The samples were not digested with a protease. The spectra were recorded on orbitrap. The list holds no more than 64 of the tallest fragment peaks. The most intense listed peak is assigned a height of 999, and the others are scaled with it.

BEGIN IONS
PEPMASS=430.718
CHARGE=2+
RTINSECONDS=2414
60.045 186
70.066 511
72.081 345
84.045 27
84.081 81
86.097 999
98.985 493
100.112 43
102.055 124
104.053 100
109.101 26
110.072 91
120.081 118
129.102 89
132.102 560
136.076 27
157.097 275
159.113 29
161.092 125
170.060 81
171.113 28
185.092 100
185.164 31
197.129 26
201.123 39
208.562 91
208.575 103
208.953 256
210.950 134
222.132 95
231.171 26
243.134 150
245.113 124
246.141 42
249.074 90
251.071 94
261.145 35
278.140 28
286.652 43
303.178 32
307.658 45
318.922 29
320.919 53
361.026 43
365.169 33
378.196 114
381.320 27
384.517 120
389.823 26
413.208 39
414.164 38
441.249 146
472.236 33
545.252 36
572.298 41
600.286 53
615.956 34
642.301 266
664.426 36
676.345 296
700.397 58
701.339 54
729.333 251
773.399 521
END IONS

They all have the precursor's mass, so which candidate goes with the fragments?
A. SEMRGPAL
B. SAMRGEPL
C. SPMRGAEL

Option C.

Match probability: 0.95
Peaks accounted for: 132.102 is y_1; 261.145 is y_2; 676.345 is y_6; 773.399 is y_7; 185.092 is b_2; 472.236 is b_4; 600.286 is b_6; 729.333 is b_7; 365.169 is b_7++; 243.134 is y_2-H2O; 378.196 is y_7-H2O++; 60.045 is a_1; 157.097 is a_2; 572.298 is a_6; 701.339 is a_7; 642.301 is internal PMRGAE; 70.066 is imm(P); 84.045 is imm(E-H2O); 86.097 is imm(L/I); 102.055 is imm(E); 104.053 is imm(M)